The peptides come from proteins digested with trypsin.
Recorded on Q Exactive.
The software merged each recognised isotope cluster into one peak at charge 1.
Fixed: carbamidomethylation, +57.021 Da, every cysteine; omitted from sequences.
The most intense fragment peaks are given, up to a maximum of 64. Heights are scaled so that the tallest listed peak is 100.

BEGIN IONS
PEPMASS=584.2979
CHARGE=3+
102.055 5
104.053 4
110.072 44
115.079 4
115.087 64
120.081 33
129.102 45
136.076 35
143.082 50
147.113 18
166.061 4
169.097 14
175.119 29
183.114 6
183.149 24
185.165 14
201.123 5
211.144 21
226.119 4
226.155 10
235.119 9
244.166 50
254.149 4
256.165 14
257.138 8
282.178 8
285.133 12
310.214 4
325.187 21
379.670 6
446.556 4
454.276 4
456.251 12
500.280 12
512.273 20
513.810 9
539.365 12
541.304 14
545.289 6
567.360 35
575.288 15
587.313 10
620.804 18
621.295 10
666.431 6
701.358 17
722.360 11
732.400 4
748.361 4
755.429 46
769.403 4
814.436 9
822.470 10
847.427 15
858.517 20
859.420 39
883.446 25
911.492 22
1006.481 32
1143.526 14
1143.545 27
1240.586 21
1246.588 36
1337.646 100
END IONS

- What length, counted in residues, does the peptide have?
  15 residues.

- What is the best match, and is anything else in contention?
  [Carbamyl]-VLSAPPHFHFGQTNR
Confidence: 85%

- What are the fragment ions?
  [(110.072, "imm H"), (115.087, "a1"), (120.081, "imm F"), (143.082, "b1"), (169.097, "int AP"), (175.119, "y1"), (183.114, "int LS-H2O"), (201.123, "int LS"), (235.119, "int PH"), (256.165, "b2"), (257.138, "int HF-CO"), (285.133, "int HF"), (325.187, "b3-H2O"), (575.288, "y5"), (620.804, "y10^2"), (722.360, "y6"), (748.361, "y13^2"), (859.420, "y7"), (1006.481, "y8"), (1143.545, "y9"), (1240.586, "y10"), (1337.646, "y11")]

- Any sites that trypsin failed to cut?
  No missed sites.

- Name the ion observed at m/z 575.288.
  Peak at m/z 575.288, assigned y5: the last 5 residues (GQTNR), charge 1+.